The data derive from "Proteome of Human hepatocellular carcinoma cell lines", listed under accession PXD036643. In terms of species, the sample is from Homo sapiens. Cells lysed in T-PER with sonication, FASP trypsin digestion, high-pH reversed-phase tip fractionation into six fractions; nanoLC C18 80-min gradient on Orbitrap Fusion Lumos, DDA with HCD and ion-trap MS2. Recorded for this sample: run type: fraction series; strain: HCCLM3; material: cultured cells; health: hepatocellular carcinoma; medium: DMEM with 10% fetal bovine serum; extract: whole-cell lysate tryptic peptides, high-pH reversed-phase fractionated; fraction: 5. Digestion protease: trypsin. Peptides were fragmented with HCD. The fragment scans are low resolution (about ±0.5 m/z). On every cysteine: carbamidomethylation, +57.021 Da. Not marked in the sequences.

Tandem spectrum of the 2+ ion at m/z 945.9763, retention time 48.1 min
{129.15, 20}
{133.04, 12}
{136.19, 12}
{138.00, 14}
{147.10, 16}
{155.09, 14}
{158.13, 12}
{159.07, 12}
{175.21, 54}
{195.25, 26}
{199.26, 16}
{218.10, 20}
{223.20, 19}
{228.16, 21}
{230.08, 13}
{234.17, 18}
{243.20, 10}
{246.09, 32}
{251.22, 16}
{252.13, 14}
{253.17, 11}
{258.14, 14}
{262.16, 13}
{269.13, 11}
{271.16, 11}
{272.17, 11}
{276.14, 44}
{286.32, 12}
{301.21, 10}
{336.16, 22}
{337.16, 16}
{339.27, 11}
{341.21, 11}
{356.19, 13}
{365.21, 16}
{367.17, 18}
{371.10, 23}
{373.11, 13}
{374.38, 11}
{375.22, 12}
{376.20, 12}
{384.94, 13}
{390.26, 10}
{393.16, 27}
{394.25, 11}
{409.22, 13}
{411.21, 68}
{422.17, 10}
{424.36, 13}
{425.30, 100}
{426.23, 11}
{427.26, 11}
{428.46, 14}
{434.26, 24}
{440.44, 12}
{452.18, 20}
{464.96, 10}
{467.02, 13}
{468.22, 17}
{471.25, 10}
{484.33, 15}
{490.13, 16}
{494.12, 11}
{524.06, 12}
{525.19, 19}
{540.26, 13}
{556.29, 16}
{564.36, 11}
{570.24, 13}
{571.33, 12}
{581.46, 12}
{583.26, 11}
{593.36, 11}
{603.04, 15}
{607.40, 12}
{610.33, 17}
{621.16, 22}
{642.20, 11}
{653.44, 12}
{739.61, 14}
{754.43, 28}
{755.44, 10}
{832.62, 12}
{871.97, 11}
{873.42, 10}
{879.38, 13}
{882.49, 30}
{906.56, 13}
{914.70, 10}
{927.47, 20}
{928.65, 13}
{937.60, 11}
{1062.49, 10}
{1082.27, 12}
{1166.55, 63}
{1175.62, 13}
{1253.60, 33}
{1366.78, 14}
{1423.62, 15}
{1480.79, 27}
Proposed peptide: CLHGGLSPSIDTLDHIR (prob. 0.99)
PTMs: only the fixed ones
Chemical formula: C80H131N25O26S
Mass error: -2.0 ppm
Measured neutral mass: 1889.938 Da
Cleavage: one end was not made by the enzyme
Residues the ladder does not order: C1-H3, P8-D11, H15-I16
Fragment annotation: 133.04 a1, 158.13 y1-NH3, 175.21 y1, 246.09 a2, 271.16 y2-NH3, 393.16 b3-H2O, 411.21 b3, 425.30 y3, 426.23 y3 13C, 468.22 b4, 525.19 b5, 540.26 y4, 610.33 a6, 653.44 y5, 754.43 y6, 755.44 y6 13C, 1166.55 y10, 1253.60 y11, 1366.78 y12, 1423.62 y13, 1480.79 y14